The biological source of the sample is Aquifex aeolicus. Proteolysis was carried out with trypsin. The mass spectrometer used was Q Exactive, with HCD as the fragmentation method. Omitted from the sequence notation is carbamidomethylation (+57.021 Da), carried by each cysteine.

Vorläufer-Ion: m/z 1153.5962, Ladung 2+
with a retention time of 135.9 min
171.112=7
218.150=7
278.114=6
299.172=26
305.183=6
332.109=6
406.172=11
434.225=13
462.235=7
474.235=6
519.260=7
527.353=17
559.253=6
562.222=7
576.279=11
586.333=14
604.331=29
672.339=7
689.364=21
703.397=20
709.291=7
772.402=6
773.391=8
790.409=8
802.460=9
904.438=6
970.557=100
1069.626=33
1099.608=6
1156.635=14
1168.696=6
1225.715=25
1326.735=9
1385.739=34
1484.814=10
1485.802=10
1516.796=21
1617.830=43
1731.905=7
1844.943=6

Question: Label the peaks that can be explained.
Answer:
218.150 → y2 +AK
305.183 → y3 +S
434.225 → y4 +E
604.331 → y6 +GI
703.397 → y7 +V
802.460 → y8 +V
970.557 → y10 +PA
1069.626 → y11 +V
1168.696 → y12 +V
1225.715 → y13 +G
1385.739 → y14 +C
1516.796 → y15 +M
1617.830 → y16 +T
1844.943 → y18 +NI
171.112 → b2 +AV
299.172 → b3 +Q
462.235 → b4 +Y
576.279 → b5 +N
689.364 → b6 +I
790.409 → b7 +T
559.253 → b5-NH3
672.339 → b6-NH3
772.402 → b7-H2O
773.391 → b7-NH3
278.114 → int. YN
406.172 → int. QYN
519.260 → int. QYNI

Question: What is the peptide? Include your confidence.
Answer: {"AVQYNITMCGVVPAVVGIESAK": 0.99}
Probably co-isolated: DTDMVFISAGLGGGTGTGAAPVIAK, 2+, precursor 1153.59. Ions: b3 332.109, y5 527.353, b5 562.222, b6 709.291, y13 1099.608, y14 1156.635, y16 1326.735, y18 1484.814